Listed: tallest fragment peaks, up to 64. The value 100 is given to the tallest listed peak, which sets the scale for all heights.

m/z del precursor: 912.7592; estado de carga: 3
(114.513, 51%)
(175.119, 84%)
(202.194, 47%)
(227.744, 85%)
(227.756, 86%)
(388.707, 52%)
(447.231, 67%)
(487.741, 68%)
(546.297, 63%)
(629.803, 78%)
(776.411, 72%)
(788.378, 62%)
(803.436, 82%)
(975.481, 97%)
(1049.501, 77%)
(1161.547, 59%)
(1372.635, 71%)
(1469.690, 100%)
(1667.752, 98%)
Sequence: (+304.21)-EAAEAESGM(+15.99)APGGPGEGDGSLVNASR
Probability: 90%
Modifications: a TMTpro tag on the N-terminus and oxidation on M9
Monoisotopic mass: 2735.2629 Da
Matched intensity: 61%
Bonds covered: 11 of 25
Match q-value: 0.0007
From protein: Isoform 2 of ATP-dependent RNA helicase DHX30 (DHX30, Q7L2E3-2)
Location: 47-72
Protein's organism: Homo sapiens
Precursor neutral mass: 2735.256 Da
Stretches of unproven order: E1-A5, E6-G8, M9-A10, G15-E16, G17-D18, G19-L21, N23-S25
Peaks accounted for: {"y1": 175.119, "y4": 447.231, "y5": 546.297, "y13^2+": 629.803, "b5": 776.411, "y8": 803.436, "y10": 975.481, "b8": 1049.501, "y12": 1161.547, "y15": 1372.635, "y16": 1469.690}

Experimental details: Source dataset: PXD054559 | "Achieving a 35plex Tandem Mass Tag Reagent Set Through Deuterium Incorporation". Sampled organism(s): Homo sapiens. Sample details: material: cells. The protease here was trypsin. MS/MS fragmentation: HCD.